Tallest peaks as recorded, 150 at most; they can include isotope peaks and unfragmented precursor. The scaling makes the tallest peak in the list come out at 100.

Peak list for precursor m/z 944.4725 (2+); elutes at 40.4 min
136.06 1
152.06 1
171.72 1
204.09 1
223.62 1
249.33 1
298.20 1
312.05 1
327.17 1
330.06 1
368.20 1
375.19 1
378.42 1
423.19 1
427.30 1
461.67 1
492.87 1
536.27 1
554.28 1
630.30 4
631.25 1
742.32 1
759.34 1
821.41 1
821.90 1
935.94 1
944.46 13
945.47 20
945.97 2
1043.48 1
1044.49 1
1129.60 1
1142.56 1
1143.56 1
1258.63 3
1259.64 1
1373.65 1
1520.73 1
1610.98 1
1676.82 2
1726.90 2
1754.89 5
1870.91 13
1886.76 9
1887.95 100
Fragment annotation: 1754.89 [b15]; 630.30 [b5]; 1258.63 [y11]; 1726.90 [a15]; 1676.82 [y14]; 1259.64 [y11 M+1]; 759.34 [b6]; 1129.60 [y10]; 1520.73 [y13]; 1142.56 [b10]; 1044.49 [b9 M+1]; 1043.48 [b9]; 1143.56 [b10 M+1]; 821.41 [b14 2+]; 742.32 [b6-NH3]; 375.19 [y3]; 368.20 [b3]
ID: NPRFDENAVVRNTQID, 0.90
Mods: none
Elemental formula: C79H126N26O28
Calculated mass: 1886.9235 Da
Precursor error: +3.7 ppm
Cleavages seen: 9 of 15
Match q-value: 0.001
Protein's organism: Homo sapiens
Stretches of unproven order: N1-P2, F4-D5, N7-V9, R11-T13

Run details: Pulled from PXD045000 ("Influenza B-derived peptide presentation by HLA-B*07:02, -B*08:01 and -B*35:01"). The sample derives from Homo sapiens. Sample conditions: strain: C1R.B*35:01; material: B-lymphoblastoid cells; genotype: transfected with HLA-B*35:01; treatment: uninfected; extract: HLA class I peptides immunopurified with W6/32 antibody; fraction: pool 5. Prep note: protease digestion skipped. Note that the instrument was Q Exactive.